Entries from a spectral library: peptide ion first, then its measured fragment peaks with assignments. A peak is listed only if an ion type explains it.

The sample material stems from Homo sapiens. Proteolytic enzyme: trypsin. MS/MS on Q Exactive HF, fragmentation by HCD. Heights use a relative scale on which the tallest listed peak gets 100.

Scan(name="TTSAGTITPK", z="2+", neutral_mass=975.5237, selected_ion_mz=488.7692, msms=[(774.430, 11, "y8"), (616.362, 3, "y6"), (345.212, 3, "y3"), (343.162, 5, "b4-H2O"), (244.165, 6, "y2"), (203.102, 5, "b2"), (185.092, 5, "b2-H2O"), (175.107, 10, "a2"), (147.113, 6, "y1"), (130.086, 18, "y1-NH3"), (129.102, 21, "y1-H2O"), (86.096, 24, "imm. L/I"), (84.081, 27, "imm. K-NH3"), (74.060, 11, "a1"), (70.065, 100, "imm. P")])
Confidence: very strong

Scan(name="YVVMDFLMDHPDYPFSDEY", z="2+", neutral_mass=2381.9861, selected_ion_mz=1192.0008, msms=[(2120.844, 3, "y17"), (2021.758, 9, "y16"), (1890.736, 4, "y15"), (1628.669, 13, "y13"), (1626.689, 13, "b13"), (1598.695, 14, "a13"), (1515.569, 4, "y12"), (1463.616, 12, "b12"), (1132.437, 12, "y9"), (920.369, 4, "y7"), (757.303, 27, "y6"), (755.338, 4, "b6"), (739.292, 8, "y6-H2O"), (608.275, 5, "b5"), (576.231, 12, "int. PFSDE"), (507.228, 4, "int. MDFL"), (447.185, 17, "int. PFSD"), (394.144, 8, "int. MDF"), (362.207, 29, "b3"), (346.144, 16, "int. VMD"), (332.162, 4, "int. PFS"), (332.110, 12, "int. SDE"), (293.114, 26, "y2-H2O"), (263.139, 100, "b2"), (245.129, 12, "b2-H2O"), (245.076, 14, "int. DE"), (235.144, 98, "a2"), (235.119, 4, "int. HP"), (217.082, 5, "int. DE-CO"), (203.067, 19, "int. SD"), (182.081, 10, "y1")])
Confidence: very strong

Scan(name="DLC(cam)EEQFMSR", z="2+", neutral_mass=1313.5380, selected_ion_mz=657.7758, msms=[(1086.429, 35, "y8"), (926.398, 38, "y7"), (908.382, 7, "y7-H2O"), (797.358, 39, "y6"), (668.317, 22, "y5"), (540.257, 23, "y4"), (419.122, 7, "int. C(cam)EE"), (393.191, 17, "y3"), (389.150, 5, "b3"), (262.150, 13, "y2"), (229.118, 18, "b2"), (201.123, 100, "a2"), (175.118, 38, "y1"), (158.092, 7, "y1-NH3"), (133.042, 65, "imm. C(cam)"), (120.080, 52, "imm. F"), (112.087, 6, "imm. R-NH3"), (104.052, 6, "imm. M"), (102.055, 16, "imm. E"), (101.071, 28, "imm. Q")])
Confidence: very strong